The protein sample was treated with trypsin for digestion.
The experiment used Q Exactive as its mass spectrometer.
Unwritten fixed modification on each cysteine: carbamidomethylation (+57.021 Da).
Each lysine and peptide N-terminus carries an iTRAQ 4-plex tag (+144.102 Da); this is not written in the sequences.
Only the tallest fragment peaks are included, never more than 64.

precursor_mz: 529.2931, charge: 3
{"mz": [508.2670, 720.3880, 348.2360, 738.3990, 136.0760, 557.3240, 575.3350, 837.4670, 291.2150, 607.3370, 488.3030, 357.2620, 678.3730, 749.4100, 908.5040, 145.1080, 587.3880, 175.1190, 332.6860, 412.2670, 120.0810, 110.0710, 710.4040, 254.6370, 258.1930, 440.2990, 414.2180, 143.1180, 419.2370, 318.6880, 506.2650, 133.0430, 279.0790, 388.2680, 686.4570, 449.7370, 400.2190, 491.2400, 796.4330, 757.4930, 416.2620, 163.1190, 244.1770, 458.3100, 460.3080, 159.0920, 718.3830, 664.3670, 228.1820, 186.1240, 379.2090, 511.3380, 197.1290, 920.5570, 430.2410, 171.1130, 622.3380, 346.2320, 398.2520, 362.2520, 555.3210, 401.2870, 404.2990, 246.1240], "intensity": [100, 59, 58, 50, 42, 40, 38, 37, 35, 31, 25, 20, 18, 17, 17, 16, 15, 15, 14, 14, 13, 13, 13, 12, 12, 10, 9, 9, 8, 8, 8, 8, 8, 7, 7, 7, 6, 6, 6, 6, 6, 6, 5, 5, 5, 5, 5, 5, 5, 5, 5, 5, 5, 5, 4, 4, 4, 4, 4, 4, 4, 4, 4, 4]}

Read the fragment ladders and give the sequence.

With m/z 529.2931 and charge 3+, the precursor has a neutral mass of 1584.857 Da.

y ladder as read from the C-terminus, with water plus a proton (19.018) as the base:
y1 291.2150: +272.1972 = K(+144.10)
y2 348.2360: +57.0210 = G
y3 508.2670: +160.0310 = C(+57.02)
y4 607.3370: +99.0700 = V
y5 678.3730: +71.0360 = A
y6 749.4100: +71.0370 = A
Delta (MH+ - last y): 836.45 = a gap, not read here

b ladder, read from the N-terminal end, beginning with a proton (1.007):
b1 258.1930: +257.1857 = L/I with the terminal +144.10
b2 357.2620: +99.0690 = V
b3 488.3030: +131.0410 = M
b4 575.3350: +87.0320 = S
b5 738.3990: +163.0640 = Y
b6 837.4670: +99.0680 = V
b7 908.5040: +71.0370 = A

The peptide LVMSYVAAVCGK is the match, with a theoretical mass of 1584.861 Da. Note that the steps do not separate L from I.

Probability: 0.99
Peaks accounted for: 133.0430 = imm(C(cam)), 136.0760 = imm(Y), 143.1180 = int. VA-CO, 145.1080 = cleaved tag, 171.1130 = int. VA, 246.1240 = y3-NH3++, 254.6370 = y3++, 258.1930 = b1+, 291.2150 = y1+, 348.2360 = y2+, 357.2620 = b2+, 460.3080 = a3+, 488.3030 = b3+, 491.2400 = y3-NH3+, 508.2670 = y3+, 557.3240 = b4-H2O+, 575.3350 = b4+, 607.3370 = y4+, 678.3730 = y5+, 710.4040 = a5+, 720.3880 = b5-H2O+, 738.3990 = b5+, 749.4100 = y6+, 837.4670 = b6+, 908.5040 = b7+